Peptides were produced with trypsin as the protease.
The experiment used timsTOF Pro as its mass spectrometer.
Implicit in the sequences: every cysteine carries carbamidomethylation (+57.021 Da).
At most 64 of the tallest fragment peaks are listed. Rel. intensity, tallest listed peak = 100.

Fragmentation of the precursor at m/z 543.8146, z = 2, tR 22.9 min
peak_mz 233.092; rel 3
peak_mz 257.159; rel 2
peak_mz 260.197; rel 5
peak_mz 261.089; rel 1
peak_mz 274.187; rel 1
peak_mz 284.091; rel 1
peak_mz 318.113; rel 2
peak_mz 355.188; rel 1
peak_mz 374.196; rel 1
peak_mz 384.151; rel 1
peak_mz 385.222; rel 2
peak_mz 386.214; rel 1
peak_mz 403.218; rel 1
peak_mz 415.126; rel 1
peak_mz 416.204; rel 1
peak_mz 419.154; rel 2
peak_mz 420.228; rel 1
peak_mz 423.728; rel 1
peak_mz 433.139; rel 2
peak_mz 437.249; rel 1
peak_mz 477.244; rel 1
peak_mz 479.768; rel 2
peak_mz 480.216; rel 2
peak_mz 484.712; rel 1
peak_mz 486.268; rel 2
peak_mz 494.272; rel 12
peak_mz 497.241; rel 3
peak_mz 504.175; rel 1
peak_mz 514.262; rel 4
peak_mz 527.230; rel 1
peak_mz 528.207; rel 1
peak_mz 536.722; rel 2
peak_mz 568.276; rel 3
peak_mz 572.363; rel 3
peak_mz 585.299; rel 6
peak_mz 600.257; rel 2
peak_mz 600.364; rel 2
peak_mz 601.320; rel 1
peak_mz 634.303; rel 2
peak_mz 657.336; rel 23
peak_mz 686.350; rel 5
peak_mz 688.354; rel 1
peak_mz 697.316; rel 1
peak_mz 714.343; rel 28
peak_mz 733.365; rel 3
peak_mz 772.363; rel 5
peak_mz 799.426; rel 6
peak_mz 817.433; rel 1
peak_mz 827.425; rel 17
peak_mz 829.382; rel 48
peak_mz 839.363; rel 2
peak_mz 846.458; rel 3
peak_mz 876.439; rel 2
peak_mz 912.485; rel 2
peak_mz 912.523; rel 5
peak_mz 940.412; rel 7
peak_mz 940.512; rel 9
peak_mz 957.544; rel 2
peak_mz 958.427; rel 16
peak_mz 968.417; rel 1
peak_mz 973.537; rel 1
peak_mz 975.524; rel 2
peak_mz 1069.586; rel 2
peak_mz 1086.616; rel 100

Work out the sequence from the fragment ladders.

A neutral mass of 1085.615 Da follows from the precursor at m/z 543.8146 with charge 2+.

The y ladder begins at 19.018 (water plus a proton) and is read from the C-terminus:
y2 260.197: +241.179 = maybe K + L/I; order not shown
y ion 817.433: +557.236 = an unassigned stretch
y ion 973.537: +156.104 = R
From the end of the y ladder to the whole peptide (MH+): 113.08 = L/I

b series | from N-terminus | start H+ (1.007):
b ion 385.222: +384.215 = an unassigned stretch
b ion 514.262: +129.040 = E
b ion 585.299: +71.037 = A
b ion 714.343: +129.044 = E
b ion 827.425: +113.082 = L/I
b ion 940.512: +113.087 = L/I
Difference between MH+ less water and the last b ion: 128.10 = K

Across the two ladders, b 385.222 to the complement of y 817.433: 115.03 = D

The sequence assigned to this spectrum is IRDEAEILK, and its computed mass is 1085.608 Da. Caveat: nothing in these steps tells L from I.

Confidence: highly likely
Peak labels: {"y2+": 260.197, "b3+": 385.222, "a4+": 486.268, "b4-NH3+": 497.241, "b4+": 514.262, "b5-NH3+": 568.276, "b5+": 585.299, "a6+": 686.350, "b6-NH3+": 697.316, "b6+": 714.343, "y7-H2O+": 799.426, "y7+": 817.433, "b7+": 827.425, "b8+": 940.512, "y8+": 973.537, "precursor+": 1086.616}